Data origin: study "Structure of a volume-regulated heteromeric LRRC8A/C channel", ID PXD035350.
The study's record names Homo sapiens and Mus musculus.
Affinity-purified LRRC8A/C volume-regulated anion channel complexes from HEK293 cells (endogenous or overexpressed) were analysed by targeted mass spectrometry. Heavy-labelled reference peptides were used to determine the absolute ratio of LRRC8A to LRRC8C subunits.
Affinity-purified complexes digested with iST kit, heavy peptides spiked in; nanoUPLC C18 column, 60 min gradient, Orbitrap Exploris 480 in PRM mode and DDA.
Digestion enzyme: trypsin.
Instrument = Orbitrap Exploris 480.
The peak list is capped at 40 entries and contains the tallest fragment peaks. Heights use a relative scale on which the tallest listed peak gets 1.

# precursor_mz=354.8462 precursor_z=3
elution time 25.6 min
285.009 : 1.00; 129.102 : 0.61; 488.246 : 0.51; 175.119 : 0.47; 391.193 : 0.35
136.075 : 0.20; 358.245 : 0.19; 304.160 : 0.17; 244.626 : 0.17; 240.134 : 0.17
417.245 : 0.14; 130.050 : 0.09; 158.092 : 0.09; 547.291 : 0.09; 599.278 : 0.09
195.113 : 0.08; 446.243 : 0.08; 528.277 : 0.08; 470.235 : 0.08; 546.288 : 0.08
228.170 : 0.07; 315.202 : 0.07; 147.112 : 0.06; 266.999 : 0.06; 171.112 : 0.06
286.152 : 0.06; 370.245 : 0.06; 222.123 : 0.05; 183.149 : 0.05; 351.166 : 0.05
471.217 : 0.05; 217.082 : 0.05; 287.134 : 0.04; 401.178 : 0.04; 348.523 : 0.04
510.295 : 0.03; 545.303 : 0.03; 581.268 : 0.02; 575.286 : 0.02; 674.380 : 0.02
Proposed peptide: KVSMEPSER, 99%
Elemental formula: C43H75N13O16S
Theoretical neutral mass: 1061.5175 Da
Intensity explained: 43%
Bond coverage: 7 of 8
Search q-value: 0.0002
Order not fixed by the main ion series: K1-V2
Fragment matches: 488.246 y4 | 175.119 y1 | 391.193 y3 | 304.160 y2 | 244.626 y4++ | 158.092 y1-NH3 | 547.291 a5 | 599.278 y5-H2O | 446.243 b4 | 470.235 y4-H2O | 228.170 b2 | 315.202 b3 | 286.152 y2-H2O | 471.217 y4-NH3 | 217.082 internal-SE | 287.134 y2-NH3 | 575.286 b5